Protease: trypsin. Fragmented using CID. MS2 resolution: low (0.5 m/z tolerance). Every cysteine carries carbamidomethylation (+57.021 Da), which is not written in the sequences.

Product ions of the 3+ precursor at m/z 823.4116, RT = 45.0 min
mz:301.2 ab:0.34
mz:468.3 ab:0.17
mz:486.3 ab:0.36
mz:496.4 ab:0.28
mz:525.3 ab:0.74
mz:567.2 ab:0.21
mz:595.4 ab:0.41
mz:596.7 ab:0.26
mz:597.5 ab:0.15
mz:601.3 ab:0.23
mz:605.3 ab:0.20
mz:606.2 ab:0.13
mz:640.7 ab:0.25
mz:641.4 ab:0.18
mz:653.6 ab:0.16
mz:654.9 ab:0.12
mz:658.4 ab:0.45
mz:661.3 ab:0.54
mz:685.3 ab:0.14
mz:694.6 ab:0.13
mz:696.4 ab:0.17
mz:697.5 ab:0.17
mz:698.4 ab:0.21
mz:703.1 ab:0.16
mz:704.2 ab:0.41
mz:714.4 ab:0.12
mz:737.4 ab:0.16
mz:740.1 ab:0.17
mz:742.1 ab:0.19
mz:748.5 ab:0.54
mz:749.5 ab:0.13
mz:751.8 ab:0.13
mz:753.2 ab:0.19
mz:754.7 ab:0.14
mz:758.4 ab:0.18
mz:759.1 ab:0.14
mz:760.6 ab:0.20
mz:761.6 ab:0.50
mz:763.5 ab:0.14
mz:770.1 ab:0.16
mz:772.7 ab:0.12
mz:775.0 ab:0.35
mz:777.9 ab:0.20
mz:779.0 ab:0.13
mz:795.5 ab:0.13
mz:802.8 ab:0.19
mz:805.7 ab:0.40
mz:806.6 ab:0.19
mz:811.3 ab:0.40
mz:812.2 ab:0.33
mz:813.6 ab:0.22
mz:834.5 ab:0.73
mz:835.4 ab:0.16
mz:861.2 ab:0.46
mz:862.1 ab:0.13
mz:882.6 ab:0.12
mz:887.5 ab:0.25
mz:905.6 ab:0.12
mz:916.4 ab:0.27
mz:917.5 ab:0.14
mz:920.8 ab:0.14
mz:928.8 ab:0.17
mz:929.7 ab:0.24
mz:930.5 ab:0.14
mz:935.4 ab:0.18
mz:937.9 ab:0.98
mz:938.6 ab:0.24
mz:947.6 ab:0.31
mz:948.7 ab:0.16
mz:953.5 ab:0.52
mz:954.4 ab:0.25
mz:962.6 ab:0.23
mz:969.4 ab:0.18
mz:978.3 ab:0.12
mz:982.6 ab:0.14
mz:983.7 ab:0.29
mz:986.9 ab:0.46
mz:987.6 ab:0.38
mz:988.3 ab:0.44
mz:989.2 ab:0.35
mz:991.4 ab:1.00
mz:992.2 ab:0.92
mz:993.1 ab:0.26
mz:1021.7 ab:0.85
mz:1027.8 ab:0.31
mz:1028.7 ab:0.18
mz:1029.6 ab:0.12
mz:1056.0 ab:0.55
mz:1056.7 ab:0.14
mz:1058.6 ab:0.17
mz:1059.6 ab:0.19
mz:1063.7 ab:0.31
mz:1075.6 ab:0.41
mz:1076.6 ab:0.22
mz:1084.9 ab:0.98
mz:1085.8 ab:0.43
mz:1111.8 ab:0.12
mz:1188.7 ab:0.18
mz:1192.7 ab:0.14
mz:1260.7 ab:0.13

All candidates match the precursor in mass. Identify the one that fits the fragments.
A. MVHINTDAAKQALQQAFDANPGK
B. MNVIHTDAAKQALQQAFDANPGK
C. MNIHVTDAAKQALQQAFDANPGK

Result: C, MNIHVTDAAKQALQQAFDANPGK. Counting the matched b and y ions gives 23 for A, 24 for B and 27 for C.

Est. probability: 0.99
Peak identities: 301.2 -> y3; 486.3 -> y5; 496.4 -> b4; 601.3 -> y6; 605.3 -> b11++; 658.4 -> y19+++; 694.6 -> y13++; 696.4 -> b6; 704.2 -> y20+++; 748.5 -> y7; 749.5 -> y7 13C; 758.4 -> y14++; 761.6 -> b14++; 775.0 -> b22+++; 811.3 -> b7; 861.2 -> b16++; 882.6 -> b8; 937.9 -> y18++; 947.6 -> y9; 948.7 -> y9 13C; 953.5 -> b9; 954.4 -> b9 13C; 986.9 -> y19++; 1027.8 -> b19++; 1056.0 -> y20++; 1075.6 -> y10; 1076.6 -> y10 13C; 1084.9 -> b20++; 1188.7 -> y11